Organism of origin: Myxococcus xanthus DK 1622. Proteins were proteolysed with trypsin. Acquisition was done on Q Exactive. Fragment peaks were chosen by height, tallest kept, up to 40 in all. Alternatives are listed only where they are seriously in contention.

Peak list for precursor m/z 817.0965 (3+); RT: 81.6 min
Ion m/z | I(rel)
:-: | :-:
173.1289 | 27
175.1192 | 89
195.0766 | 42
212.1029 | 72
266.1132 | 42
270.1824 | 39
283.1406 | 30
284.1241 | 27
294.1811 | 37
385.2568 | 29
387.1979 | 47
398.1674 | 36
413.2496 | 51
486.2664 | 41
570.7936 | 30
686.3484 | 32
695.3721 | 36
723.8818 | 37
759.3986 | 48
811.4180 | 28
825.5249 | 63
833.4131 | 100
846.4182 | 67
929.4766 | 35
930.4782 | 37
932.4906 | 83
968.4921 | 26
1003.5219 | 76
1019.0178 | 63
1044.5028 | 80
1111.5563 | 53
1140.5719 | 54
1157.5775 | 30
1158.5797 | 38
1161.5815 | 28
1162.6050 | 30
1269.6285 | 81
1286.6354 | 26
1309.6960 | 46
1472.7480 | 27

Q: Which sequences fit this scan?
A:
* KVGGAPWSANLVEHAVFAEVPDR (99%)

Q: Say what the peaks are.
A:
| m/z | ion |
|---|---|
| 175.1192 | y1 |
| 385.2568 | a5 |
| 387.1979 | y3 |
| 413.2496 | b5 |
| 486.2664 | y4 |
| 570.7936 | y10^2 |
| 686.3484 | y6 |
| 723.8818 | b14^2 |
| 759.3986 | b15^2 |
| 811.4180 | parent-NH3^3 |
| 833.4131 | y7 |
| 932.4906 | y8 |
| 968.4921 | b10 |
| 1003.5219 | y9 |
| 1019.0178 | y18^2 |
| 1111.5563 | y21^2 |
| 1140.5719 | y10 |
| 1269.6285 | y11 |
| 1309.6960 | b13 |
Further peaks fit a co-eluting peptide: NPADLVIDHSVQIDSFATSAAFK, charge 3, m/z 816.08; its peaks: b2 212.1029, b3 283.1406, y2 294.1811, b4 398.1674, y7 695.3721, y9 929.4766, y10 1044.5028, y11 1157.5775